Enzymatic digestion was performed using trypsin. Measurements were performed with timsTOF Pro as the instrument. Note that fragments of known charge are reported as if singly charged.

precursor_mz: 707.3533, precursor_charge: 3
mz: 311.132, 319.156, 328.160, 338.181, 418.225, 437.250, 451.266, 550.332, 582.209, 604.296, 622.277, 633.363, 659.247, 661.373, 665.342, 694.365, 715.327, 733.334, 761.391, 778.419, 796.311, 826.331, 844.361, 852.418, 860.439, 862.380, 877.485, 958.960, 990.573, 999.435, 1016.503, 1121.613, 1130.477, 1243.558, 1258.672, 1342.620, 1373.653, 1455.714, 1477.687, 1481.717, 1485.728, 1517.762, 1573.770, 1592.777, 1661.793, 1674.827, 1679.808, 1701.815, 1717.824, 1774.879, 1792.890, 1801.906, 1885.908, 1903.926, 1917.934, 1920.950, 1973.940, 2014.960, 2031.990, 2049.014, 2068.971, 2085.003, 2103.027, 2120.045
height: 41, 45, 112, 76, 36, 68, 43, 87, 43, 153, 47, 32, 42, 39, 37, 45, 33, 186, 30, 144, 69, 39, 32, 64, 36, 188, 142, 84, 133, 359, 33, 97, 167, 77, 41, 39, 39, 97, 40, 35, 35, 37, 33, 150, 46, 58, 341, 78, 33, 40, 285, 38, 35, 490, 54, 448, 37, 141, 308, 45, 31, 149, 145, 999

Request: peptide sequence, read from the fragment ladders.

Precursor: m/z 707.3533; charge: 3+; neutral mass: 2119.038 Da.

Start at 19.018 (water plus a proton) and follow the y series from the C-terminus:
y? 319.156: +300.138 = a gap, perhaps H + Y, or N + W
y? 418.225: +99.069 = V
y? 604.296: +186.071 = a gap, perhaps W, or A + D, or E + G
y? 733.334: +129.038 = E
y? 862.380: +129.046 = E
y? 999.435: +137.055 = H
y? 1130.477: +131.042 = M
y? 1243.558: +113.081 = L/I
y? 1342.620: +99.062 = V
y? 1455.714: +113.094 = L/I
y? 1592.777: +137.063 = H
y? 1679.808: +87.031 = S
y? 1792.890: +113.082 = L/I
y? 1920.950: +128.060 = Q
y? 2049.014: +128.064 = Q
Interval from the last y ion to the full peptide (MH+): 71.03 = A

b series (read from the N-terminus; start 1.007, a proton):
b? 328.160: +327.153 = a gap of unknown composition
b? 665.342: +337.182 = a gap of unknown composition
b? 778.419: +113.077 = L/I
b? 877.485: +99.066 = V
b? 990.573: +113.088 = L/I
b? 1121.613: +131.040 = M
b? 1258.672: +137.059 = H
b? 1573.770: +315.098 = a gap of unknown composition
b? 1973.940: +400.170 = a gap of unknown composition
Subtracting water and the last b ion from MH+: 128.09 = K

Between the cleavages of b 1573.770 and y 604.296, by the precursor mass: 57.01 = G
Between the cleavages of b 1573.770 and y 418.225, by the precursor mass: 129.06 = E
Between the cleavages of b 1973.940 and y 319.156, by the precursor mass: 172.04 = a gap, perhaps D + G

Together the steps give AQQLSHLVLMHEEGEV[172.04 Da]K, with each open stretch written as its mass. Read L as L or I.

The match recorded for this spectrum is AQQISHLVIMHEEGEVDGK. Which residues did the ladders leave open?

- DG: calculated 172.048, observed 172.04
The whole peptide comes to 2119.037 Da, against 2119.038 measured.

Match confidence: confident
Ion assignments: 319.16 is y3, 418.23 is y4, 604.30 is y6, 733.33 is y7, 862.38 is y8, 999.44 is y9, 1130.48 is y10, 1243.56 is y11, 622.28 is y11(2+), 1342.62 is y12, 1455.71 is y13, 1592.78 is y14, 1679.81 is y15, 1792.89 is y16, 1920.95 is y17, 2049.01 is y18, 328.16 is b3, 665.34 is b6, 778.42 is b7, 877.49 is b8, 990.57 is b9, 1121.61 is b10, 1258.67 is b11, 694.37 is b12(2+), 1573.77 is b14, 1801.91 is b16, 958.96 is b17(2+), 1973.94 is b18, 715.33 is y7-18, 844.36 is y8-18, 1661.79 is y15-18, 1774.88 is y16-18, 1903.93 is y17-17, 2031.99 is y18-17, 1016.50 is y18-17(2+), 311.13 is b3-17, 761.39 is b7-17, 2120.05 is p, 338.18 is internal-ISH, 437.25 is internal-SHLV, 451.27 is internal-ISHL